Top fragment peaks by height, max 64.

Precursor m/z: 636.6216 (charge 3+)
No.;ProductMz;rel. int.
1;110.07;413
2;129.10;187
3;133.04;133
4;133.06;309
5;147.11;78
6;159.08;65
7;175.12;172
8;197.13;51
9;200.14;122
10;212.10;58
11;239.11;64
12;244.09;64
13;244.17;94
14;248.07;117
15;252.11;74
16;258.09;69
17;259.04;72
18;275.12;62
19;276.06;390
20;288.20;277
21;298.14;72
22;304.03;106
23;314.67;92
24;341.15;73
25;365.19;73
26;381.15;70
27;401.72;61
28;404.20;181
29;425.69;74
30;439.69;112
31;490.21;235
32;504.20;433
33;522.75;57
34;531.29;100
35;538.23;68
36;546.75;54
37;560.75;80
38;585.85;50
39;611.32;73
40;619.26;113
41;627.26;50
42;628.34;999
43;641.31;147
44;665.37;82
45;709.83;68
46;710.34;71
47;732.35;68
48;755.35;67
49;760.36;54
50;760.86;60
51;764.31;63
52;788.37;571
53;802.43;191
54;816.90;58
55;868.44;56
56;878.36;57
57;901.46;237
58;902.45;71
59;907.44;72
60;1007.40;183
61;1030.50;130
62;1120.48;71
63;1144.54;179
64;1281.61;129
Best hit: DC[+57.0215]ITHHNEIC[+57.0215]PNEIR
ID confidence: 0.99
Modified residues: carbamidomethylation on C2 and carbamidomethylation on C10; Chemical formula: C77H122N26O27S2; Theoretical neutral mass: 1906.8414 Da; Precursor mass error: +0.8 ppm; Cleavages seen: 12 of 14; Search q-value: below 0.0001; Organism: Helicobacter cinaedi; Precursor neutral mass: 1906.843 Da; Residues the ladder does not order: D1-C2, N12-E13
Assigned peaks:
628.34: y5
788.37: y6
504.20: b8^2
110.07: imm(H)
276.06: b2
288.20: y2
901.46: y7
490.21: b4
1007.40: b8
1144.54: y9
175.12: y1
641.31: y10^2
133.04: imm(C(cam))
1030.50: y8
1281.61: y10
248.07: a2
439.69: b7^2
531.29: y4
314.67: y5^2
560.75: b9^2
252.11: int. HN
341.15: int. PNE
611.32: y5-17
710.34: y11^2+i
1120.48: b9
381.15: int. HNE
258.09: int. C[+57.0215]P
709.83: y11^2
244.09: int. NE
239.11: int. TH
764.31: b6
275.12: int. HH
760.86: y12^2+i
212.10: int. PN
816.90: y13^2
878.36: b7
760.36: y12^2
627.26: b5

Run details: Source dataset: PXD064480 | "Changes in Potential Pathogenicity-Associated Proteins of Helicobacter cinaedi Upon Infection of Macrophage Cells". In terms of species, the sample is from Helicobacter cinaedi CCUG 18818 = ATCC BAA-847. Conditions of this sample: strain: ATCC BAA-847. The proteins underwent trypsin digestion. Source instrument: Q Exactive HF.